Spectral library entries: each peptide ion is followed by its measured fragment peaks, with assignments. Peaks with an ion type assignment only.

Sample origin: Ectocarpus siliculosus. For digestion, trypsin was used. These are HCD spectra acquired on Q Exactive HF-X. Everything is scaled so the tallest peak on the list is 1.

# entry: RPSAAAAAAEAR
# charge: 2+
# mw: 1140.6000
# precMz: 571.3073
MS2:
84.045: 0.061 = Imm-E-H2O;
102.056: 0.107 = Imm-E;
112.087: 0.169 = Imm-R-NH3;
131.081: 0.061 = SA-CO internal;
157.109: 0.343 = y1-H2O+;
158.092: 0.077 = y1-NH3+;
159.076: 0.043 = SA internal;
175.119: 0.435 = y1+;
229.129: 0.092 = y2-NH3+;
246.156: 1.000 = y2+;
348.691: 0.051 = b8++;
493.263: 0.046 = y11++;
562.304: 0.446 = precursor-H2O++;
562.797: 0.990 = precursor-NH3++;
625.336: 0.044 = b7+;
659.340: 0.087 = y7+;
696.376: 0.090 = b8+;
767.419: 0.111 = b9+;
868.461: 0.070 = a10+;
879.421: 0.046 = b10-NH3+;
888.447: 0.057 = y10+;
896.458: 0.485 = b10+;
967.485: 0.073 = b11+;
985.504: 0.282 = y11+
Estimated confidence: 0.99

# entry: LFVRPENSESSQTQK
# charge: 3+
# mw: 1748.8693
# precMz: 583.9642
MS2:
129.103: 0.301 = y1-H2O+;
130.087: 0.139 = y1-NH3+;
147.113: 0.260 = y1+;
230.115: 0.071 = QT internal;
233.165: 0.755 = a2+;
256.179: 0.065 = VR internal;
257.162: 0.060 = y2-H2O+;
258.144: 0.134 = y2-NH3+;
261.160: 0.266 = b2+;
275.173: 0.074 = y2+;
376.221: 0.196 = y3+;
504.280: 0.055 = y4+;
516.329: 0.074 = b4+;
591.311: 0.150 = y5+;
678.342: 0.490 = y6+;
695.833: 0.137 = y12++;
736.362: 0.180 = y13-H2O++;
736.859: 0.254 = y13-NH3++;
742.430: 0.077 = b6+;
745.366: 1.000 = y13++;
789.382: 0.051 = y7-H2O+;
807.378: 0.094 = y7+;
809.898: 0.093 = y14-H2O++;
810.392: 0.175 = y14-NH3++;
818.902: 0.542 = y14++;
856.471: 0.138 = b7+;
894.426: 0.063 = y8+;
925.502: 0.053 = b8-H2O+;
926.489: 0.051 = b8-NH3+;
943.498: 0.090 = b8+
Estimated confidence: 0.99

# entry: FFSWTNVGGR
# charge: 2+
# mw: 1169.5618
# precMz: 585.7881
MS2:
115.051: 0.048 = GG internal;
120.081: 1.000 = Imm-F;
159.092: 0.122 = Imm-W;
175.119: 0.093 = y1+;
235.107: 0.030 = FS internal;
246.125: 0.047 = SW-CO internal;
267.149: 0.566 = a2+;
274.119: 0.039 = SW internal;
289.162: 0.088 = y3+;
295.144: 0.205 = b2+;
364.165: 0.026 = b3-H2O+;
382.176: 0.053 = b3+;
388.231: 0.035 = y4+;
429.715: 0.024 = y8-H2O++;
502.274: 0.084 = y5+;
603.320: 0.266 = y6+;
789.400: 0.141 = y7+;
858.425: 0.026 = y8-H2O+;
876.433: 0.467 = y8+;
1023.498: 0.045 = y9+
Estimated confidence: 0.99

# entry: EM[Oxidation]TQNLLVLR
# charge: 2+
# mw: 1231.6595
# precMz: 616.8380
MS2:
86.097: 1.000 = Imm-L/I;
101.072: 0.290 = Imm-Q;
102.056: 0.236 = a1+;
175.119: 0.304 = y1+;
213.087: 0.285 = b2-CH4SO+;
259.074: 0.256 = b2-H2O+;
288.203: 0.242 = y2+;
387.271: 0.269 = y3+;
500.357: 0.266 = y4+;
613.440: 0.158 = y5+;
727.481: 0.277 = y6+;
855.544: 0.151 = y7+;
956.590: 0.273 = y8+
Estimated confidence: 0.99